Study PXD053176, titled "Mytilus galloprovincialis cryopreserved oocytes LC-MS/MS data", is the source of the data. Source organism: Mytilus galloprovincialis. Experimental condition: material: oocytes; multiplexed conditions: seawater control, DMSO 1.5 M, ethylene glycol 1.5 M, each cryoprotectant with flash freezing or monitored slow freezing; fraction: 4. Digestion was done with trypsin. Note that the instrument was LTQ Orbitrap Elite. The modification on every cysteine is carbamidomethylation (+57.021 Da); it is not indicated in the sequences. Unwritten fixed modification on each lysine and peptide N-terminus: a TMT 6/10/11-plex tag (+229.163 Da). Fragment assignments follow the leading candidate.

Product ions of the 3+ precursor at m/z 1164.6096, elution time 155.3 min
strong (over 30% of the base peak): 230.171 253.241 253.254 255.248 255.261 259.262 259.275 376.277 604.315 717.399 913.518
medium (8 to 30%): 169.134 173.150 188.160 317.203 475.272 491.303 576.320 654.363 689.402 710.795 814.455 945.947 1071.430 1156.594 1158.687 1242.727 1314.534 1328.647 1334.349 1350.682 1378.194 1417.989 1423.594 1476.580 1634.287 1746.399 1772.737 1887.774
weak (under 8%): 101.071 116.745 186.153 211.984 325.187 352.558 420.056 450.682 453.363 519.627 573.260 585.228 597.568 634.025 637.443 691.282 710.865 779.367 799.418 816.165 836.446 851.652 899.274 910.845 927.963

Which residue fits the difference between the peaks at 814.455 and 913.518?
The two peaks differ by 99.063; this matches valine (V), residue mass 99.068.

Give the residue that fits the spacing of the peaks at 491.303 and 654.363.
For a gap of 163.060, the match is tyrosine (Y), with residue mass 163.063.

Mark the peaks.
376.28 y1 +K; 491.30 y2 +D; 654.36 y3 +Y; 1158.69 y5 +KF; 317.20 b1 +S; 475.27 b3 +TG; 604.32 b4 +E; 717.40 b5 +L; 814.46 b6 +P; 913.52 b7 +V; 1156.59 b9 +QD; 1328.65 b11 +GD; 836.45 y10-NH3 2+; 576.32 a4; 689.40 a5; 325.19 internal PVQ; 101.07 imm(Q); 230.17 intact tag

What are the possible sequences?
{"STGELPVQDGDNLTFSQTVDKFYDK": "99%"}

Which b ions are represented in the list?
b1, b3, b4, b5, b6, b7, b9 and b11.

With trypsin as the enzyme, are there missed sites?
1 missed, following K21.

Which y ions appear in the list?
y1, y2, y3 and y5.